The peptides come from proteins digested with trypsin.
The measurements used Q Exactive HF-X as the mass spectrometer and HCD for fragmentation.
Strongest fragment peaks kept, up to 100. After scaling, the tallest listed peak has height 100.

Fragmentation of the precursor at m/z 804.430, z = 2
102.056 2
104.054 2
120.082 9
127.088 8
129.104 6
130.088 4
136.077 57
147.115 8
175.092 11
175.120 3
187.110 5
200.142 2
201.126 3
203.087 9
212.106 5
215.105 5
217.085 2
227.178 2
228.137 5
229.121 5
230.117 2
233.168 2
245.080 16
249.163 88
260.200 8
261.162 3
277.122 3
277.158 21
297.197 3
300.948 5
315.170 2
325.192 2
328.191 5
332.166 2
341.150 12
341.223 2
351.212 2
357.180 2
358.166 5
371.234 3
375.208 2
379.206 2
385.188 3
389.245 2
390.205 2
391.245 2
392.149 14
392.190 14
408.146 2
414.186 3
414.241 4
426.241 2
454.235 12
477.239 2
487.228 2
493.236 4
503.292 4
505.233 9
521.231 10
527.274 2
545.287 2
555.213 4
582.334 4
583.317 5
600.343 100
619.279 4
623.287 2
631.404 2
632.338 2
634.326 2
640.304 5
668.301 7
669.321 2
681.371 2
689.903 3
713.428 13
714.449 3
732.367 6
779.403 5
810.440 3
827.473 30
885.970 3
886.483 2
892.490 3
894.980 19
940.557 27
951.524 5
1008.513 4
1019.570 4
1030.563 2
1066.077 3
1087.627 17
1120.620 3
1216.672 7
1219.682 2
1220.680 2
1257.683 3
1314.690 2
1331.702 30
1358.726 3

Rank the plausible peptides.
YIDEFINIPNELK
Estimated confidence: 0.99
Also possible: none

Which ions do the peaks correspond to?
- y1, 147.115
- y2, 260.200
- y3, 389.245
- y4, 503.292
- y5, 600.343
- y6, 713.428
- y7, 827.473
- y7²⁺, 414.241
- y8, 940.557
- y9, 1087.627
- y10, 1216.672
- y11, 1331.702
- b2, 277.158
- b3, 392.190
- b4, 521.231
- b5, 668.301
- b8, 1008.513
- y1-H2O, 129.104
- y1-NH3, 130.088
- y3-H2O, 371.234
- y5-H2O, 582.334
- y5-NH3, 583.317
- y7-NH3, 810.440
- a2, 249.163
- a4, 493.236
- a5, 640.304
- int IN-CO, 200.142
- int ID-CO, 201.126
- int PN, 212.106
- int DE-CO, 217.085
- int IN, 228.137
- int ID, 229.121
- int FI-CO, 233.168
- int DE, 245.080
- int FI, 261.162
- int EF, 277.122
- int NIP, 325.192
- int PNE, 341.150
- int INI, 341.223
- int NEL, 357.180
- int IDE, 358.166
- int FIN, 375.208
- int EFI, 390.205
- int DEF, 392.149
- int IPNE, 454.235
- int IDEF, 505.233
- imm E, 102.056
- imm F, 120.082
- imm Y, 136.077

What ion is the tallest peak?
That's y5 at m/z 600.343, in other words the last 5 residues (PNELK), charge 1+.